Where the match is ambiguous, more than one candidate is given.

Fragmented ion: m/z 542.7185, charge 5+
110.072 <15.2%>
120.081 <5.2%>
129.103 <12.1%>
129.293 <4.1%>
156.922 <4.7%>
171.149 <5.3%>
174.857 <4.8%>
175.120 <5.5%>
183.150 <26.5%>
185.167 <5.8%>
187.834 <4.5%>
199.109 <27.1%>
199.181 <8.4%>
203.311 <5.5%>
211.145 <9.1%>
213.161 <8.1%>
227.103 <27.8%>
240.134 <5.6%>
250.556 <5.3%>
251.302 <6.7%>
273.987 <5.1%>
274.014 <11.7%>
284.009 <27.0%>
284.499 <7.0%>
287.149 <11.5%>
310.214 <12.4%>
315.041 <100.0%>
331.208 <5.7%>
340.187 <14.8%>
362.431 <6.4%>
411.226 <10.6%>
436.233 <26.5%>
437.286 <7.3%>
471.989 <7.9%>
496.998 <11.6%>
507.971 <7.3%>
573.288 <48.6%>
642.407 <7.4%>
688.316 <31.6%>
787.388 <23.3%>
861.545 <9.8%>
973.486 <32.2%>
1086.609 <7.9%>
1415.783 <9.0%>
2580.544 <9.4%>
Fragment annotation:
- 110.07: H immonium
- 120.08: F immonium
- 175.12: y1
- 183.15: PL-CO internal
- 185.17: LV-CO internal
- 199.11: a2
- 211.15: PL internal
- 213.16: LV internal
- 227.10: b2
- 287.15: y4^2
- 310.21: PLV internal
- 340.19: b3
- 411.23: b4
- 436.23: y3
- 573.29: y4
- 688.32: y5
- 787.39: y6
- 973.49: y8
Top candidate: PELAVQKVVVHPLVLLSVVDHFNR as its M+1 isotope - 0.90
Matched intensity: 53%; Cleavages seen: 9 of 23; Stretches of unproven order: P1-E2, V5-L16, S17-V18, F22-N23

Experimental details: Sampled organism(s): Homo sapiens. Digestion protease: trypsin. Peptides were fragmented with HCD.